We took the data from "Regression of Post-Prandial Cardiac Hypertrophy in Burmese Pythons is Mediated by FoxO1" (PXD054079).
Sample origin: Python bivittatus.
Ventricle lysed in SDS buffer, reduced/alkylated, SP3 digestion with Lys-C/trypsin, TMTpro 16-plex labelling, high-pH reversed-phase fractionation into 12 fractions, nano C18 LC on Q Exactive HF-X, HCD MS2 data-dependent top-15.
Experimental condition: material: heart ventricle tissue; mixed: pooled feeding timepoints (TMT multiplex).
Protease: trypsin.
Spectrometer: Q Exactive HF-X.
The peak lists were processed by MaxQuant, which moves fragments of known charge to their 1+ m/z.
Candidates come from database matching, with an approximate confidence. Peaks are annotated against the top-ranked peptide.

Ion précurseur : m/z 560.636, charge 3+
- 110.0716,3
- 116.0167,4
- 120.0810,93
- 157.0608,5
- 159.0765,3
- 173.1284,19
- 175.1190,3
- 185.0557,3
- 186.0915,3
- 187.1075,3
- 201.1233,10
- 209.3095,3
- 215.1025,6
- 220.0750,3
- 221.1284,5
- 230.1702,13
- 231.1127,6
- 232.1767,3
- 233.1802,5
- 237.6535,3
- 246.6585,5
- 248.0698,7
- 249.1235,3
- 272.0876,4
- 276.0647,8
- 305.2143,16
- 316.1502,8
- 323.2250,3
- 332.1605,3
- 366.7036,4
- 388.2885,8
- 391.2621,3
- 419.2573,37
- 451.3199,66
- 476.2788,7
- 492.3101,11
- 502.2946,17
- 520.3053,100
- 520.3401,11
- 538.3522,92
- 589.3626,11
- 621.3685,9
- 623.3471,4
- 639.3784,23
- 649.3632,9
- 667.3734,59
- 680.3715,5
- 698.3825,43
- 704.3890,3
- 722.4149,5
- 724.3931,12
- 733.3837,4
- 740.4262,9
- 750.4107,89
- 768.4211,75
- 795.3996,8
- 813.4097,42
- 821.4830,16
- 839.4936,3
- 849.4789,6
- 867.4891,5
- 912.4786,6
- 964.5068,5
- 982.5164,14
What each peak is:
y1	451.3199
y2	538.3522
y3	698.3825
y4	813.4097
y5	912.4786
b1	419.2573
b2	520.3053
b3	667.3734
b4	768.4211
b5	867.4891
b6	982.5164
y2-H2O	520.3401
y3-H2O	680.3715
y4-H2O	795.3996
b2-H2O	502.2946
b3-H2O	649.3632
b4-H2O	750.4107
b5-H2O	849.4789
b6-H2O	964.5068
a1	391.2621
a2	492.3101
a3	639.3784
a4	740.4262
a5	839.4936
internal TV-CO	173.1284
internal VD-CO	187.1075
internal TV	201.1233
internal VD	215.1025
internal C[Carbamidomethyl]S-CO	220.0750
internal TF-CO	221.1284
internal TF-H2O	231.1127
internal C[Carbamidomethyl]S	248.0698
internal TF	249.1235
internal DC[Carbamidomethyl]	276.0647
internal TVD	316.1502
immonium F	120.0810
whole tag	305.2143
Shortlist:
- [TMTpro]-NTFTVDC[Carbamidomethyl]SK[TMTpro] | 99%
Modifications: a TMTpro tag on the N-terminus, carbamidomethylation on C7 and a TMTpro tag on K9 | Formula: C60[13C]14H120N14[15N]4O23S | Theoretical neutral mass: 1678.8846 Da | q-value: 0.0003 | From protein: Filamin-C (FLNC, A0A9F5IMK9) | Position in protein: 2657-2665 | Order not shown by the fragments: none